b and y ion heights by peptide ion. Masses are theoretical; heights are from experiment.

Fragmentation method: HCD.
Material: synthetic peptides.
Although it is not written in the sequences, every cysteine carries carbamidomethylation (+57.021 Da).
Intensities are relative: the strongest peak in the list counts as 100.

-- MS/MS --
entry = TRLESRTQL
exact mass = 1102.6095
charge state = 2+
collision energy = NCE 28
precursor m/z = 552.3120
m/z	Relative	Ion
132.102	10	y1
258.156	27	b2
260.160	8	y2
361.208	11	y3
371.240	7	b3
372.212	25	b6^2
422.735	28	b7^2
486.765	43	b8^2
500.283	87	b4
501.788	10	y8^2
517.309	6	y4
587.315	8	b5
604.341	100	y5
733.384	24	y6
743.416	5	b6
846.468	91	y7

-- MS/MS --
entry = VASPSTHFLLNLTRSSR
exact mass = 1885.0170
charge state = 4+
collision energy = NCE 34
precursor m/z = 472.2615
m/z	Relative	Ion
169.100	1	y4^3
171.113	34	b2
175.119	12	y1
258.145	4	b3
349.183	3	y3
417.233	7	y7^2
448.590	30	y11^3
473.775	21	y8^2
482.272	13	y12^3
505.284	9	y4
511.283	22	y13^3
530.317	48	y9^2
543.277	2	b6
543.634	93	y14^3
572.644	33	y15^3
584.311	2	b11^2
596.323	3	y16^3
603.851	100	y10^2
606.332	1	y5
672.381	65	y11^2
722.905	39	y12^2
766.421	73	y13^2
769.428	4	b14^2
814.947	33	y14^2
833.459	2	y7
946.543	2	y8
1059.627	1	y9

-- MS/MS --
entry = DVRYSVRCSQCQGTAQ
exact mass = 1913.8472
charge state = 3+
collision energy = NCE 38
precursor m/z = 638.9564
m/z	Relative	Ion
147.076	100	y1
215.103	7	b2
218.114	34	y2
319.161	1	y3
371.204	9	b3
438.738	6	b7^2
518.753	2	b8^2
534.267	2	b4
562.269	12	b9^2
621.299	4	b5
626.299	33	b10^2
706.314	14	b11^2
720.367	5	b6
770.343	13	b12^2
798.854	14	b13^2
849.378	15	b14^2
884.896	3	b15^2

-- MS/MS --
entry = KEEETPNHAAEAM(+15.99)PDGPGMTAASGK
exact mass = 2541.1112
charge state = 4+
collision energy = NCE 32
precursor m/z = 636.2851
m/z	Relative	Ion
147.113	3	y1
204.134	8	y2
258.145	2	b2
267.648	1	y6^2
291.166	14	y3
333.168	1	y7^2
362.203	12	y4
410.205	29	y9^2
433.241	13	y5
438.716	6	y10^2
483.220	11	b8^2
516.230	3	b4
518.738	12	b9^2
534.288	30	y6
544.756	23	y12^2
554.257	19	b10^2
610.270	9	y19^3
617.278	5	b5
618.273	3	y13^2
618.778	48	b11^2
654.297	100	b12^2
665.329	12	y7
719.318	7	y22^3
722.350	30	y8
727.814	55	b13^2
780.335	2	b23^3
799.342	1	b24^3
819.403	25	y9
828.373	5	b7
833.854	5	b15^2
862.365	6	b16^2
876.424	28	y10
939.402	3	b18^2
965.432	3	b8
991.451	5	y11
1036.469	3	b9
1088.504	15	y12
1107.506	2	b10
1307.586	2	b12

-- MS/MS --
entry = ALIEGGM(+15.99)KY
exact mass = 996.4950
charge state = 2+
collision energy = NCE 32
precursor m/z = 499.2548
m/z	Relative	Ion
182.081	38	y1
185.128	100	b2
298.213	16	b3
310.176	32	y2
407.194	12	y7^2
427.255	3	b4
457.212	9	y3
463.736	1	y8^2
514.233	11	y4
571.254	97	y5
700.297	98	y6
813.381	68	y7
926.465	3	y8

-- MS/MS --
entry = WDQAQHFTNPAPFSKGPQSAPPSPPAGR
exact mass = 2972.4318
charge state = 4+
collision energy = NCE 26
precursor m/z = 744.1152
m/z	Relative	Ion
175.119	1	y1
232.140	1	y2
249.145	2	y5^2
302.114	1	b2
303.178	1	y3
341.188	18	y7^2
400.230	3	y4
497.283	4	y5
527.611	8	y16^3
532.778	3	y11^2
583.641	6	y18^3
584.315	7	y6
613.273	33	b10^2
648.791	1	b11^2
681.368	30	y7
697.318	26	b12^2
765.031	2	b21^3
782.398	3	y23^3
790.913	100	y16^2
839.439	3	y17^2
874.958	22	y18^2
891.449	1	y26^3
923.484	1	y19^2
955.453	1	b17^2
1064.548	2	y11
1128.486	1	b9
1147.043	2	b21^2
1225.538	6	b10
1393.628	2	b12

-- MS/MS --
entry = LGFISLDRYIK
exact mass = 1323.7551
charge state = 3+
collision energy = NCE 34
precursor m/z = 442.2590
m/z	Relative	Ion
147.113	33	y1
171.113	17	b2
260.197	8	y2
318.181	12	b3
404.240	5	y6^2
447.756	30	y7^2
504.298	42	y8^2
577.832	10	y9^2
579.361	14	y4
606.343	56	y10^2
694.388	17	y5
807.472	21	y6
894.504	100	y7
1007.588	21	y8
1065.573	7	b9

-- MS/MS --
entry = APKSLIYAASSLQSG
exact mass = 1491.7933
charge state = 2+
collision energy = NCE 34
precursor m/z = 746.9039
m/z	Relative	Ion
163.071	49	y2
169.097	19	b2
291.130	54	y3
297.192	24	b3
384.224	24	b4
387.231	10	b7^2
404.214	6	y4
422.750	50	b8^2
458.269	31	b9^2
491.246	2	y5
497.308	45	b5
501.785	6	b10^2
545.301	3	b11^2
578.278	4	y6
610.392	100	b6
649.315	3	y7
773.456	66	b7
844.493	77	b8
883.416	2	y9
915.530	44	b9
1002.562	24	b10
1089.594	31	b11
1202.678	15	b12
1330.737	4	b13

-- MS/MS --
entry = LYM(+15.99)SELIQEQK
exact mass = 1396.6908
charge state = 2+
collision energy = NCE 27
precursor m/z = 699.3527
m/z	Relative	Ion
147.113	30	y1
275.171	25	y2
277.155	57	b2
404.214	33	y3
424.190	38	b3
444.245	4	y7^2
511.222	4	b4
532.273	70	y4
561.279	46	y9^2
640.265	15	b5
642.811	38	y10^2
645.357	65	y5
753.349	22	b6
758.441	57	y6
866.433	15	b7
887.483	30	y7
974.515	100	y8
1121.551	65	y9
1123.534	17	b9
1284.614	7	y10

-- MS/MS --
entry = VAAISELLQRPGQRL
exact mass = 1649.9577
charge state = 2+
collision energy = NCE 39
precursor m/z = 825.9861
m/z	Relative	Ion
132.102	2	y1
171.113	94	b2
242.150	100	b3
288.203	4	y2
355.234	9	b4
416.262	2	y3
427.751	4	y7^2
442.266	2	b5
473.283	2	y4
484.293	17	y8^2
540.835	13	y9^2
570.336	47	y5
571.309	14	b6
605.357	4	y10^2
648.873	8	y11^2
684.393	18	b7
705.415	3	y12^2
726.437	3	y6
740.933	5	y13^2
760.439	13	b14^2
776.452	7	y14^2
797.477	3	b8
854.495	4	y7
925.535	5	b9
967.580	6	y8
1080.664	4	y9
1081.636	10	b10
1209.706	2	y10
1296.738	8	y11
1363.769	3	b13
1480.859	2	y13